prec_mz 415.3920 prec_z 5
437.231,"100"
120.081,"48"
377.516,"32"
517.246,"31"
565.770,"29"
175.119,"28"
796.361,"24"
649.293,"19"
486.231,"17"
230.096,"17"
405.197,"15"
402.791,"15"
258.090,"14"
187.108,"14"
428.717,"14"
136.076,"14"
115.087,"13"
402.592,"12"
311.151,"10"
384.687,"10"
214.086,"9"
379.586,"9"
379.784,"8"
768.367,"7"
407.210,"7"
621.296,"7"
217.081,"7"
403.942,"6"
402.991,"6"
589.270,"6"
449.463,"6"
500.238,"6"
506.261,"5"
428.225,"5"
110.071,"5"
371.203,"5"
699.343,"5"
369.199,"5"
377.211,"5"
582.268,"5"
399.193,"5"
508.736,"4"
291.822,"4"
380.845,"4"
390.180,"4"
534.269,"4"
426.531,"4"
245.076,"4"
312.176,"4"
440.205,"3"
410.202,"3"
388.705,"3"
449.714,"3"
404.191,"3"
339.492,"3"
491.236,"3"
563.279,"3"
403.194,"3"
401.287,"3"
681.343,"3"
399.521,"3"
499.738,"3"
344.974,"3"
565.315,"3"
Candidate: DVRDYFM[Oxidation]PC[Carbamidomethyl]PGRGHGHR - confident
Monoisotopic mass: 2071.9217 Da
Precursor mass error: +0.9 ppm
Share of listed intensity explained: 73%
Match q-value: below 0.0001
Protein's organism: Homo sapiens
Neutral mass: 2071.924 Da
Order taken from the database: D1-R3, G11-R12
Peak annotations:
110.071 immonium H
120.081 immonium F
136.076 immonium Y
175.119 y1
187.108 a2
230.096 PC[Carbamidomethyl]-CO internal
258.090 PC[Carbamidomethyl] internal
291.822 y8 3+
312.176 y2
369.199 y3
371.203 b3
377.516 y10 3+
388.705 y7 2+
402.592 precursor-CH4SO 5+
402.791 precursor-CH4SO 5+ M+1
402.991 precursor-CH4SO 5+ M+2
403.194 precursor-CH4SO 5+ M+3
426.531 y11 3+
428.717 y8-NH3 2+
437.231 y8 2+
486.231 b4
506.261 y4
508.736 y9-NH3 2+
517.246 y9 2+
534.269 VRDY internal
563.279 y5
565.770 y10 2+
582.268 RDYF internal
621.296 a5
649.293 b5
768.367 a6
796.361 b6

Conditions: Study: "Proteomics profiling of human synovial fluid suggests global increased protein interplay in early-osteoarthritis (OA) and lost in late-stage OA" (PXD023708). The sample was prepared from Homo sapiens. Sample conditions: material: synovial fluid; clinical group: knee osteoarthritis. The protein sample was treated with trypsin for digestion. Fragmentation: HCD; instrument: Q Exactive HF-X.